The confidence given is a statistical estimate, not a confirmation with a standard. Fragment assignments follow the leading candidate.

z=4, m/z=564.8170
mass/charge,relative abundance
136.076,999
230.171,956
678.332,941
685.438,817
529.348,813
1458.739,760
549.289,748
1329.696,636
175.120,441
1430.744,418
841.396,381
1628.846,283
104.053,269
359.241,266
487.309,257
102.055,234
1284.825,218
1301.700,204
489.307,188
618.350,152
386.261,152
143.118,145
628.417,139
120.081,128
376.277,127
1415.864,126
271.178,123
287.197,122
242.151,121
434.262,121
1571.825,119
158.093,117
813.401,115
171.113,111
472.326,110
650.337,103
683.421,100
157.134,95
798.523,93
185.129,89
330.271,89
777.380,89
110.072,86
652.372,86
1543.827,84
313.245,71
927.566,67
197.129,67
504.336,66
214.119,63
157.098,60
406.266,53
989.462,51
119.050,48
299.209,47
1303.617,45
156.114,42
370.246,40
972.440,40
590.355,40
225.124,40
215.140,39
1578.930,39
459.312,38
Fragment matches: 175.120 y1 +R, 359.241 y3 +AL, 472.326 y4 +I, 529.348 y5 +G, 628.417 y6 +V, 685.438 y7 +G, 798.523 y8 +L, 927.566 y9 +E, 1284.825 y10 +K(tmt), 1415.864 y11 +M, 1578.930 y12 +Y, 434.262 b2 +(tmt)-GF, 549.289 b3 +D, 678.332 b4 +E, 841.396 b5 +Y, 972.440 b6 +M, 1329.696 b7 +K(tmt), 1458.739 b8 +E, 1571.825 b9 +L, 1628.846 b10 +G, 158.093 y1-NH3, 271.178 y2-NH3, 406.266 a2, 650.337 a4, 813.401 a5, 1301.700 a7, 1430.744 a8, 1543.827 a9, 143.118 internal-LG-CO, 157.098 internal-GV, 157.134 internal-IA-CO, 171.113 internal-LG, 185.129 internal-IA, 214.119 internal-GVG, 242.151 internal-GIA, 459.312 internal-K(tmt)E-CO, 487.309 internal-K(tmt)E, 489.307 internal-MK(tmt), 618.350 internal-MK(tmt)E, 652.372 internal-YMK(tmt), 102.055 immonium E, 104.053 immonium M, 120.081 immonium F, 136.076 immonium Y, 230.171 intact tag
Sequence: (tmt)-GFDEYMK(tmt)ELGVGIALR
Match confidence: 99%
Modified residues: a TMT 6/10/11-plex tag on the N-terminus and a TMT 6/10/11-plex tag on K7
Formula: C97[13C]8H168N22[15N]2O28S
Theoretical neutral mass: 2255.2390 Da
Error: -0.0 ppm
Matched intensity: 90%
Bonds covered: 13 of 15
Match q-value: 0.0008
Taxon: Homo sapiens
Order not fixed by the main ion series: G1-F2, A14-L15

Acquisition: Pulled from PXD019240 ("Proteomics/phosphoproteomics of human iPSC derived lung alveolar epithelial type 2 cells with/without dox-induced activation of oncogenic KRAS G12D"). Biological source: Homo sapiens. Recorded for this sample: strain: iPSC line with NKX2-1 GFP and SFTPC tdTomato reporters; material: iPSC-derived alveolar epithelial type 2 cells; genotype: doxycycline-inducible KRAS G12D in AAVS1; extract: whole proteome; tmt mix: doxycycline vs vehicle. Digest: trypsin. Acquired on Q Exactive HF-X. The software merged each recognised isotope cluster into one peak at charge 1.